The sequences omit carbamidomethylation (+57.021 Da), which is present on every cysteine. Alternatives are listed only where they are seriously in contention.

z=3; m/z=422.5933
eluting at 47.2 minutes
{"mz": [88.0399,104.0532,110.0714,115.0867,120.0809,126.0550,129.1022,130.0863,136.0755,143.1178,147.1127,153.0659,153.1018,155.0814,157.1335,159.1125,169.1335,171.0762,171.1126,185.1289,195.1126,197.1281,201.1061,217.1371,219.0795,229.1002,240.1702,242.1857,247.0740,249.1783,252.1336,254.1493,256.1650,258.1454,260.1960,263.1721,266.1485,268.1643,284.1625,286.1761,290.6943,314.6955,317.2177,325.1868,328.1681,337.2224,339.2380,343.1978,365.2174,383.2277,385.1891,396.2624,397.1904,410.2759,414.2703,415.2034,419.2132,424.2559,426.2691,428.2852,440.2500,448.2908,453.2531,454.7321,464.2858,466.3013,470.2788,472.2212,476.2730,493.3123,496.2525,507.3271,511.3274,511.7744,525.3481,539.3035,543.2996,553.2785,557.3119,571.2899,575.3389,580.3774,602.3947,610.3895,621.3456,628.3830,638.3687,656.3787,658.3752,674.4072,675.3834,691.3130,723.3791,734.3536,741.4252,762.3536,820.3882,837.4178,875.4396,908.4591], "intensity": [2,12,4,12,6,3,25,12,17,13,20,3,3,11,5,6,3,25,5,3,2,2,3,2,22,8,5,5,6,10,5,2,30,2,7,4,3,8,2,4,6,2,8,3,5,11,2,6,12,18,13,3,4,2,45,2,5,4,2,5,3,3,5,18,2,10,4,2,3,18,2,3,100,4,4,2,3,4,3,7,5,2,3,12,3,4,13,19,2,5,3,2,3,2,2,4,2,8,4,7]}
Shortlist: {"LKSVPMVPPGIK": "very high, 99%"}
Elemental formula: C59H104N14O14S
Precursor mass error: +0.3 ppm
Backbone bonds with an ion: 9 of 11
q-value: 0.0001
Organism: Homo sapiens
Measured neutral mass: 1264.758 Da
Stretches of unproven order: L1-K2, S3-V4
Annotation: {"M immonium": 104.0532, "y1-H2O": 129.1022, "y1-NH3": 130.0863, "y1": 147.1127, "y3²⁺": 159.1125, "b2": 242.1857, "int(PPG)": 252.1336, "y5²⁺": 256.1650, "y2": 260.1960, "b5²⁺": 263.1721, "int(SVP-H2O)": 266.1485, "int(PGI)": 268.1643, "int(SVP)": 284.1625, "y3": 317.2177, "int(VPM)": 328.1681, "int(PPGI)": 365.2174, "y4-H2O": 396.2624, "b4-H2O": 410.2759, "y4": 414.2703, "int(SVPM)": 415.2034, "b4": 428.2852, "b5-H2O": 507.3271, "y5": 511.3274, "y6": 610.3895, "a6": 628.3830, "b6-H2O": 638.3687, "b6": 656.3787, "y7": 741.4252}

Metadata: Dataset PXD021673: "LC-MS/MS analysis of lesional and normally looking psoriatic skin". Sample from Homo sapiens. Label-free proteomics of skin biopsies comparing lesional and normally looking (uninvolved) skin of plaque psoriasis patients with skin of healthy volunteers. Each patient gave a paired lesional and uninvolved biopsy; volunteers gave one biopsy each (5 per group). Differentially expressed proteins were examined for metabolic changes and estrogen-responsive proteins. Sample conditions: material: healthy skin; clinical group: healthy volunteer. Proteolysis: trypsin. Peptides were fragmented with HCD and the spectra were recorded on Q Exactive.